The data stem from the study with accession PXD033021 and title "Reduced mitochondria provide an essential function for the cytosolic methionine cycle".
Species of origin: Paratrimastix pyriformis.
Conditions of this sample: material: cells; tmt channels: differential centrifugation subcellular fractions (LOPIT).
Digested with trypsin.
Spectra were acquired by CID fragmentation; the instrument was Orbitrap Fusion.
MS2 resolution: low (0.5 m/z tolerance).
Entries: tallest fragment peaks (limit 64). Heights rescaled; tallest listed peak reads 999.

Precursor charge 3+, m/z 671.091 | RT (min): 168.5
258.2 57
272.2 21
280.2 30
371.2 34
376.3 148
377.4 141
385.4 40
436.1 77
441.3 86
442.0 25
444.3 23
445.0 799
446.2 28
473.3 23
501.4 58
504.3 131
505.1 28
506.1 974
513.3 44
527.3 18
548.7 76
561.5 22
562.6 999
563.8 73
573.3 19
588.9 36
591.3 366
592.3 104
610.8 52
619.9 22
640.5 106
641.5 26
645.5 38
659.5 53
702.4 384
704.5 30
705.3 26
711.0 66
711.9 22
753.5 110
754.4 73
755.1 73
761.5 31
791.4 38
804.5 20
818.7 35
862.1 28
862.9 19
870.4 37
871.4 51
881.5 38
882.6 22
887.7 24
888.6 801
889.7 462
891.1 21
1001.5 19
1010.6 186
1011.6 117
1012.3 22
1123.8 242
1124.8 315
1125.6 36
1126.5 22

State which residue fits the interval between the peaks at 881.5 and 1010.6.
Gap 129.1: glutamate (E), residue mass 129.0.

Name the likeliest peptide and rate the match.
[+229.1629]-ILALLQEIPSISQK[+229.1629], probability 0.99

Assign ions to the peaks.
376.3 = y1, 504.3 = y2, 591.3 = y3, 704.5 = y4, 791.4 = y5, 888.6 = y6, 445.0 = y6 2+, 1001.5 = y7, 501.4 = y7 2+, 640.5 = b4, 753.5 = b5, 881.5 = b6, 441.3 = b6 2+, 1010.6 = b7, 506.1 = b7 2+, 1123.8 = b8, 562.6 = b8 2+, 711.0 = b11 2+, 818.7 = b13 2+, 505.1 = y2 M+1, 592.3 = y3 M+1, 641.5 = b4 M+1, 882.6 = b6 M+1, 889.7 = y6 M+1, 1011.6 = b7 M+1

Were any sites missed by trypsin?
Missed sites: 0.